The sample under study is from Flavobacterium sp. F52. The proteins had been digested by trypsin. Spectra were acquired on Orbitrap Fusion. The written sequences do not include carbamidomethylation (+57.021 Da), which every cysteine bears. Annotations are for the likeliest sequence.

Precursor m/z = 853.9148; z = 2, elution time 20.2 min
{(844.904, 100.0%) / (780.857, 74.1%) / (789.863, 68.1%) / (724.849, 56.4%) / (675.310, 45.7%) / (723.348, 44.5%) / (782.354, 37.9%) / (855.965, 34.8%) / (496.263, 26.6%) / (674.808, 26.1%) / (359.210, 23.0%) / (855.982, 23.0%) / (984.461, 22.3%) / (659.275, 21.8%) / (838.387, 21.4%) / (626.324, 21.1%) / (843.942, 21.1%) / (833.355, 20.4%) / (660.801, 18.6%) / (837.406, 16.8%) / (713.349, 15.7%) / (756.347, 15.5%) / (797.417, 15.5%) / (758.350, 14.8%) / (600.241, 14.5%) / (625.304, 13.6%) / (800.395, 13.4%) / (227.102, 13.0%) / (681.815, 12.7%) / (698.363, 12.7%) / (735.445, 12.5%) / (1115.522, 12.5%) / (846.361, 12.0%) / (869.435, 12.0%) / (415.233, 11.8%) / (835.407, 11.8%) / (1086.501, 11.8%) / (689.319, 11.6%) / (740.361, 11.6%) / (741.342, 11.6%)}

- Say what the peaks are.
  838.387 y7 | 674.808 y11²⁺ | 789.863 y13²⁺ +MV | 359.210 b3 +KMV | 496.263 b4 +H | 625.304 b5 +E | 756.347 b6 +M | 869.435 b7 +I | 984.461 b8 +D | 723.348 b12²⁺ | 780.857 b13²⁺ +D | 844.904 prec-H2O²⁺

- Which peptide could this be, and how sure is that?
  KMVHEMIDEFGKDK
Est. probability: 0.99
Close rivals: nothing close

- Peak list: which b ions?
  b3, b4, b5, b6, b7, b8, b12 and b13.